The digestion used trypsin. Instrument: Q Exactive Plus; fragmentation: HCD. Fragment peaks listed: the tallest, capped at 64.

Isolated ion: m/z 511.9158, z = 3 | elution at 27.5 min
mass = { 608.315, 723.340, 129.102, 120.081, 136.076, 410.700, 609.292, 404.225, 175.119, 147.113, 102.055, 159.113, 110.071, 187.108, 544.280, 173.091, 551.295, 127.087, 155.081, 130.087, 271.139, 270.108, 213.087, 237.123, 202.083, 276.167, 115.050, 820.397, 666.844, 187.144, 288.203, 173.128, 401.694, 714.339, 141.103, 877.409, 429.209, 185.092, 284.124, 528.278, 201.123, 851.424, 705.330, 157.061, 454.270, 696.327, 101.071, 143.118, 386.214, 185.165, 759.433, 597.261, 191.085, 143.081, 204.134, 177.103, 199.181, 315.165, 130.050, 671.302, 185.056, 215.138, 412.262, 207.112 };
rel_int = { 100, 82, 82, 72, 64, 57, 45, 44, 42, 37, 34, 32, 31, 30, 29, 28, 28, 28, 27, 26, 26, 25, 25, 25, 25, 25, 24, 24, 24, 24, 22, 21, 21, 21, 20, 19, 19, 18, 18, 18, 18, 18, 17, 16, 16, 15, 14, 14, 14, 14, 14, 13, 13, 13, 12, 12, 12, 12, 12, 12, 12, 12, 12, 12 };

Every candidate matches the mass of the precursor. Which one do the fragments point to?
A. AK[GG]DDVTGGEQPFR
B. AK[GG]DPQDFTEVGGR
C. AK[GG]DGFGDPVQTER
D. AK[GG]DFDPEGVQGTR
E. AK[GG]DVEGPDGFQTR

E, i.e. AK[GG]DVEGPDGFQTR. b and y ions with a match: 2 for A, 2 for B, 2 for C, 3 for D and 12 for E.

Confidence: confident
Ion assignments:
608.32  y5
723.34  y6
120.08  immonium F
410.70  y7++
404.23  y3
175.12  y1
102.06  immonium E
551.30  y4
270.11  int. GPD
276.17  y2
820.40  y7
401.69  y7-H2O++
714.34  b6
877.41  y8
429.21  b3
284.12  int. EGP
528.28  b4
705.33  y6-H2O
696.33  b6-H2O
101.07  immonium Q
386.21  y3-H2O
671.30  b12-H2O++